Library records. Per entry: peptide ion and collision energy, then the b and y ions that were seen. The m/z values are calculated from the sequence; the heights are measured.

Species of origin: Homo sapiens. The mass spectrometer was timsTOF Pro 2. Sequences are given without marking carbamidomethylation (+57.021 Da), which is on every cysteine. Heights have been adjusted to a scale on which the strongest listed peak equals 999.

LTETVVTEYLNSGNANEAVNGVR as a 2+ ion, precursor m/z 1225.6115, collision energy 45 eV
331.2088 558 y3
445.2293 519 b4
445.2518 739 y4
544.2977 156 b5
544.3202 688 y5
615.3573 519 y6
643.3661 285 b6
744.3999 493 y7
744.4138 584 b7
858.4428 921 y8
873.4564 791 b8
929.4799 895 y9
1036.5198 921 b9
1100.5443 765 y11
1149.6038 675 b10
1187.5763 182 y12
1263.6467 272 b11
1301.6193 999 y13
1350.6787 143 b12
1407.7002 610 b13
1414.7034 571 y14
1577.7666 298 y15

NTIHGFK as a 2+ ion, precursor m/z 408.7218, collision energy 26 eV
216.0979 344 b2
294.1812 265 y2
351.2027 536 y3
466.2408 401 b4
488.2616 999 y4
523.2623 231 b5
601.3456 830 y5
670.3307 350 b6
702.3933 310 y6

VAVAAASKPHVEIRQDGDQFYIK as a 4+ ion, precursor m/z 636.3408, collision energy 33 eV
260.1969 69 y2
270.1812 209 b3
341.2183 107 b4
412.2554 130 b5
423.2602 113 y3
466.7693 144 b10^2
516.3035 19 b11^2
570.3246 184 b7
570.3286 67 y4
635.3148 126 y10^2
637.3668 96 b13^2
691.8568 206 y11^2
698.3872 97 y5
698.4196 69 b8
756.3781 123 y12^2
805.9123 72 y13^2
836.9601 96 b16^2
870.4356 149 y7
874.4418 96 y14^2
922.9681 999 y15^2
922.9843 142 b18^2
932.5312 83 b10
985.4625 37 y8
987.0136 123 b19^2
987.0156 267 y16^2
1030.5316 278 y17^2
1060.5479 126 b20^2
1066.0502 96 y18^2
1101.5687 91 y19^2
1113.5211 136 y9
1137.0873 141 y20^2
1142.0795 123 b21^2
1269.6222 16 y10

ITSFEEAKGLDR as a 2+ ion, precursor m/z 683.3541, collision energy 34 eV
460.2514 763 y4
578.2820 999 b5
588.3464 795 y5
659.3835 236 y6
778.3618 494 b7
788.4261 247 y7
906.4567 795 b8
917.4687 129 y8
1064.5371 387 y9
1076.5623 516 b10
1151.5691 612 y10

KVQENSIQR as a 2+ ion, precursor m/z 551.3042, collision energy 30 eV
303.1775 497 y2
485.2718 454 b4
503.2936 443 y4
617.3365 572 y5
686.3468 205 b6
746.3792 421 y6
799.4308 113 b7
874.4377 999 y7
927.4894 119 b8
973.5062 324 y8